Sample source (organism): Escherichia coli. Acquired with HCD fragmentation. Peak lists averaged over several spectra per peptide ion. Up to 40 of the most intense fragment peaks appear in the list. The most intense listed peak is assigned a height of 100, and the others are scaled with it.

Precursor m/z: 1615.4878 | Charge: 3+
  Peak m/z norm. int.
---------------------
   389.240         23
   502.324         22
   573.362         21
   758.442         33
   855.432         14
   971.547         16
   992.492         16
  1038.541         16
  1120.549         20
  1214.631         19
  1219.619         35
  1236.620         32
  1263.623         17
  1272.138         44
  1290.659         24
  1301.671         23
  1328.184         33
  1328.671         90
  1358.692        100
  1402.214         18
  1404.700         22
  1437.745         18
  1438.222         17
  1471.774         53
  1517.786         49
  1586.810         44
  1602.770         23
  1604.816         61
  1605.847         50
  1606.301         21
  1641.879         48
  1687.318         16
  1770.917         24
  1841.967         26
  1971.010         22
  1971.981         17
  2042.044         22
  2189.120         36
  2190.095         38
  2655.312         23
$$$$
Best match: LQEHFTVHQVANLSPQTVEQNAAIFAEAEGLLGSNENVNAALLEK
P(correct): 99%
Explained intensity: 84%
Fragment annotation: 389.240 [y3] | 502.324 [y4] | 573.362 [y5] | 758.442 [y7] | 971.547 [y9] | 1214.631 [y11] | 1301.671 [y12] | 1358.692 [y13] | 1471.774 [y14] | 1641.879 [y16] | 1770.917 [y17] | 1841.967 [y18] | 1971.010 [y19] | 2042.044 [y20] | 2189.120 [y21] | 855.432 [b7] | 992.492 [b8] | 1120.549 [b9] | 1219.619 [b10] | 1290.659 [b11] | 1404.700 [b12] | 1517.786 [b13] | 1604.816 [b14] | 1236.620 [b22++] | 1272.138 [b23++] | 1328.671 [b24++] | 1402.214 [b25++] | 1437.745 [b26++] | 1586.810 [b14-H2O] | 1263.623 [b23-NH3++] | 1971.981 [y19 M+1] | 2190.095 [y21 M+1]